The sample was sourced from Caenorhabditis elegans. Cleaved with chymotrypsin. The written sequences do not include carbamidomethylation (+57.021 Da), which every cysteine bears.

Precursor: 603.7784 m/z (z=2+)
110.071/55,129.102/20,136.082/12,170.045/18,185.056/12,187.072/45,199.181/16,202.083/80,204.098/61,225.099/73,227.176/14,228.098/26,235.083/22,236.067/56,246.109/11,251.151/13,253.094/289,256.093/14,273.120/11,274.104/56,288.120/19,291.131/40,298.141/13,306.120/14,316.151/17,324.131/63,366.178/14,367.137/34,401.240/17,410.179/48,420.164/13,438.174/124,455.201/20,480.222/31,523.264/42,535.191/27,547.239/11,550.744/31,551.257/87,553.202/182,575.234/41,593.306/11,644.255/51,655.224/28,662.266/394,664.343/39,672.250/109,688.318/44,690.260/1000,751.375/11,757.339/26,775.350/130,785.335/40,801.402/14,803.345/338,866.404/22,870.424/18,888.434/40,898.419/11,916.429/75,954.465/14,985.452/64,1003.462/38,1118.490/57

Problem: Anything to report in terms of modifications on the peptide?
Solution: No modification to report.

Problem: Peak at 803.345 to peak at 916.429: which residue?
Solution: The distance between the peaks is 113.084, which fits the residue mass of leucine or isoleucine (L/I), 113.084.

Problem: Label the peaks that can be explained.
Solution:
m/z 204.098: y2
m/z 291.131: y3
m/z 954.465: y9
m/z 253.094: b2
m/z 324.131: b3
m/z 438.174: b4
m/z 553.202: b5
m/z 690.260: b6
m/z 803.345: b7
m/z 916.429: b8
m/z 1003.462: b9
m/z 187.072: y2-NH3
m/z 273.120: y3-H2O
m/z 274.104: y3-NH3
m/z 751.375: y7-H2O
m/z 866.404: y8-NH3
m/z 235.083: b2-H2O
m/z 306.120: b3-H2O
m/z 420.164: b4-H2O
m/z 535.191: b5-H2O
m/z 672.250: b6-H2O
m/z 785.335: b7-H2O
m/z 898.419: b8-H2O
m/z 985.452: b9-H2O
m/z 550.744: b10-NH3^2
m/z 225.099: a2
m/z 410.179: a4
m/z 662.266: a6
m/z 775.350: a7
m/z 888.434: a8
m/z 199.181: internal II-CO
m/z 202.083: internal SN
m/z 227.176: internal II
m/z 251.151: internal HI
m/z 366.178: internal DHI
m/z 367.137: internal NDH
m/z 480.222: internal NDHI
m/z 110.071: immonium H

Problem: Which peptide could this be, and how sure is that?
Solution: DHANDHIISNA, firm, 99%

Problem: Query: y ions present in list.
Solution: y2, y3 and y9.